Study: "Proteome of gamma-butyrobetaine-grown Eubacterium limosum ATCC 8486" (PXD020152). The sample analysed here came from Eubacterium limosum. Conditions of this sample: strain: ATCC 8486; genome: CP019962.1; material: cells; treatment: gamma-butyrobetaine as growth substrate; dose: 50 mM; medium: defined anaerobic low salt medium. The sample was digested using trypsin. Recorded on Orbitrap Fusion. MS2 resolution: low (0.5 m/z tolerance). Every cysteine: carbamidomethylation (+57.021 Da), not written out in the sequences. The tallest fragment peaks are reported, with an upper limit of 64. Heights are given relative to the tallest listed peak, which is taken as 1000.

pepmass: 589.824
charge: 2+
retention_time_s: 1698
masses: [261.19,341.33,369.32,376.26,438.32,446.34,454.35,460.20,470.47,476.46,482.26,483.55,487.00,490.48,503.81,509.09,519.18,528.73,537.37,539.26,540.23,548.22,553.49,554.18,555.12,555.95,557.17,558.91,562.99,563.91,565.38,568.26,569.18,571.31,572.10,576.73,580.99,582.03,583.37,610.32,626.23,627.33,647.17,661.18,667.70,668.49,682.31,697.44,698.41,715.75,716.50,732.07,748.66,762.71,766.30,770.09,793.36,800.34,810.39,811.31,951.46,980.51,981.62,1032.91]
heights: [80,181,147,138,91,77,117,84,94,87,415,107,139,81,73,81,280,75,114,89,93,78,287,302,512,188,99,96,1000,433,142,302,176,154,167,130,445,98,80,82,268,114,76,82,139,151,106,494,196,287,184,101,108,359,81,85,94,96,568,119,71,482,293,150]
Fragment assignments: [(261.19, "y2 +NK"), (376.26, "y3 +D"), (626.23, "y5 +YS"), (697.44, "y6 +A"), (810.39, "y7 +L"), (980.51, "y9 +GL"), (369.32, "b4"), (482.26, "b5 +L"), (553.49, "b6 +A"), (716.50, "b7 +Y"), (446.34, "y4-NH3"), (793.36, "y7-NH3"), (341.33, "a4"), (580.99, "parent-H2O²⁺"), (627.33, "y5 iso1"), (811.31, "y7 iso1"), (981.62, "y9 iso1")]
Proposed sequence: VVGLLAYSDNK, probability 0.99
Mods: none; Molecular formula: C53H87N13O17; Calculated mass: 1177.6343 Da; Cleavages seen: 7 of 10; Order taken from the database: G3-L4, N10-K11